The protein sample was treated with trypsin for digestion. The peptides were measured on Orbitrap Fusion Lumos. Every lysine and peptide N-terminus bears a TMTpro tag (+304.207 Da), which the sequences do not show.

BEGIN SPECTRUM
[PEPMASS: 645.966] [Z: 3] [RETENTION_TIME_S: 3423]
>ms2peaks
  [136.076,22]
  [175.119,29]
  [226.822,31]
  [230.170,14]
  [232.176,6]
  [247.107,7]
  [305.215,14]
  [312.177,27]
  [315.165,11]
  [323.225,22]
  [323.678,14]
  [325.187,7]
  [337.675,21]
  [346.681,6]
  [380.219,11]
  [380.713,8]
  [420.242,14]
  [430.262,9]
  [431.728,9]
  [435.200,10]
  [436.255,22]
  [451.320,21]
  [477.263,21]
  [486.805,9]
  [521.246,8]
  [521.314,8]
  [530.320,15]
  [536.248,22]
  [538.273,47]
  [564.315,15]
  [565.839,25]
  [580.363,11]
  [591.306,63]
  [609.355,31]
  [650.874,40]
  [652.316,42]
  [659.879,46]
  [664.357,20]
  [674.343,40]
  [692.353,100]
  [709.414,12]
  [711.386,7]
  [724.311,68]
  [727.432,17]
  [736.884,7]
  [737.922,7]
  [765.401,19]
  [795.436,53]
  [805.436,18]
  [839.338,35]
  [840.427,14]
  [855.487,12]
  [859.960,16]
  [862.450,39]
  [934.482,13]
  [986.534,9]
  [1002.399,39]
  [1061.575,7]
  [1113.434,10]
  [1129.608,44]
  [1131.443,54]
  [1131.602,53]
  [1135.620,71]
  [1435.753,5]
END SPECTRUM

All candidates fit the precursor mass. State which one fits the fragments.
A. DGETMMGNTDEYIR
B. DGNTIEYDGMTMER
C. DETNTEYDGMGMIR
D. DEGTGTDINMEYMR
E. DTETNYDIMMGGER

Select B (DGNTIEYDGMTMER).

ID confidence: 99%
Fragment annotation:
imm. Y: 136.076
y1: 175.119
cleaved tag: 305.215
b1: 420.242
y3: 435.200
b2: 477.263
y4: 536.248
b3: 591.306
a4: 664.357
b4-H2O: 674.343
b4: 692.353
y6: 724.311
b5: 805.436
y7: 839.338
b6: 934.482
y8: 1002.399
y9-H2O: 1113.434
y9: 1131.443